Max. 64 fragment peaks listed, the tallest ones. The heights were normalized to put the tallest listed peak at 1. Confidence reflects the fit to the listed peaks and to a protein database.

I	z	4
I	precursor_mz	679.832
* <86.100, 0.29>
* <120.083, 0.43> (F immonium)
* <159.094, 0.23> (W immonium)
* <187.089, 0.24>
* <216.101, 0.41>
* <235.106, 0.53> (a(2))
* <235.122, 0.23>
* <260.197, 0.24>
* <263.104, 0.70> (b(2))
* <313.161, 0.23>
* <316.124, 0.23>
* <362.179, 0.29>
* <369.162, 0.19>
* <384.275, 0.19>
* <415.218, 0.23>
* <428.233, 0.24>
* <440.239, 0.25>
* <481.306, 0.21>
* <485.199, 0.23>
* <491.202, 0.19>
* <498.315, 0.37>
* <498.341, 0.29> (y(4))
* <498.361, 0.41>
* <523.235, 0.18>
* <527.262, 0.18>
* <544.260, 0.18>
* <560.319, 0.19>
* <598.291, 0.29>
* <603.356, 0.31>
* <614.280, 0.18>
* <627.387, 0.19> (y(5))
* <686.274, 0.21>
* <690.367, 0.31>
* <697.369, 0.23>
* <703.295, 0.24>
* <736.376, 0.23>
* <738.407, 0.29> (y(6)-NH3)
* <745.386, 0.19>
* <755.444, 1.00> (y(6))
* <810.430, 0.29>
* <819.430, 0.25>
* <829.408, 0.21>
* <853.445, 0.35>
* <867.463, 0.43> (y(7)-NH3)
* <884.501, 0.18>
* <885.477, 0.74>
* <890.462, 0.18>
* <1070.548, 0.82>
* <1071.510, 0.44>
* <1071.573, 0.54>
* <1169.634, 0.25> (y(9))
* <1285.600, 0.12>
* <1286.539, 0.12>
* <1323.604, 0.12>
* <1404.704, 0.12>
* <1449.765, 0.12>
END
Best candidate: DFVEAPSQMLENWVWEQEPLLR
Confidence: highly likely, 90%
Lower-ranked matches: none in contention
Modified residues: none
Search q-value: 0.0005
Order taken from the database: D1-F2, V3-W13, V14-E16, P19-R22

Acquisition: The sample was taken from Homo sapiens. The sample: strain: 201B7 induced pluripotent stem cell line (passage 32); material: cell lysate tryptic digest. For digestion, trypsin was used. Instrument = TripleTOF 5600.